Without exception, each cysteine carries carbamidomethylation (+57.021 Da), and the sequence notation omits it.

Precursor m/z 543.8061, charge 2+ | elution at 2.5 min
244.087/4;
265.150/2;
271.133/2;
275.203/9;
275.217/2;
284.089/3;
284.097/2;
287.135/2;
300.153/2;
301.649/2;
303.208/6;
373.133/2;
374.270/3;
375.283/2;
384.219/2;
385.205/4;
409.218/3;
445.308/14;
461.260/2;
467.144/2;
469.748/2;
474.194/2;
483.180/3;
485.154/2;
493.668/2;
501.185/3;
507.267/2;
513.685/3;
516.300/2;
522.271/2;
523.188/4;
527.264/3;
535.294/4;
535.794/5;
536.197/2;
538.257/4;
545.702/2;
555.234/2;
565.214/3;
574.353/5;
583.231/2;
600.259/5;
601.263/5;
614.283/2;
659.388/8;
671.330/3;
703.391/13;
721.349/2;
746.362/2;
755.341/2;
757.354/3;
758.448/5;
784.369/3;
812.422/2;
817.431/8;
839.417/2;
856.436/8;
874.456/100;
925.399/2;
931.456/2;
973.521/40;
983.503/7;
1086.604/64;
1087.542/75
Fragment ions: 275.20 = y2 | 374.27 = y3 | 445.31 = y4 | 574.35 = y5 | 703.39 = y6 | 817.43 = y7 | 409.22 = y7^2+ | 874.46 = y8 | 973.52 = y9 | 384.22 = b4 | 812.42 = b8 | 856.44 = y8-H2O | 535.29 = precursor-NH3^2+ | 1086.60 = precursor | 300.15 = EAV internal | 373.13 = NEE internal | 535.79 = precursor-NH3^2+ iso1
Putative peptide: LVGNEEAVKK, 99%
PTMs: none; Calculated mass: 1085.6081 Da; Cleavages seen: 8 of 9; Observed mass: 1085.598 Da; Termini: one end was not made by the enzyme

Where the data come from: Proteolysis: trypsin.